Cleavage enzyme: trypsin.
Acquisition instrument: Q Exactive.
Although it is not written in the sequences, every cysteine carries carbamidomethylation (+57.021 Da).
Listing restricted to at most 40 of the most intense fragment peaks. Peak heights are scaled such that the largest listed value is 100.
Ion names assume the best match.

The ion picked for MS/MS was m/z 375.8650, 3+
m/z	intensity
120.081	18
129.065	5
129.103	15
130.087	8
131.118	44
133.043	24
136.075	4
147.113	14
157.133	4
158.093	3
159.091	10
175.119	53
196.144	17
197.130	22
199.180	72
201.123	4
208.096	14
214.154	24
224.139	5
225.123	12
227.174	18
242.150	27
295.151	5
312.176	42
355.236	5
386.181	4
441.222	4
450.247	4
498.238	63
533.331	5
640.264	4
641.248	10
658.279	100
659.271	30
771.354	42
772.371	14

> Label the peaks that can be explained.
ion	m/z
y1+ +R	175.119
y2+ +H	312.176
y3+ +E	441.222
y4+ +G	498.238
y5+ +C	658.279
y6+ +L	771.354
y6++	386.181
b2+ +LQ	242.150
b3+ +L	355.236
y1-NH3+	158.093
y2-NH3+	295.151
y5-H2O+	640.264
y5-NH3+	641.248
b2-H2O+	224.139
b2-NH3+	225.123
a2+	214.154
internal-LL-CO	199.180
internal-LL	227.174
imm(C(cam))	133.043

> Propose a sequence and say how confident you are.
LQLLCGEHR (very high, 99%)

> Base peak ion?
At m/z 658.279 the ion is y5+, which denotes the last 5 residues (CGEHR), charge 1+.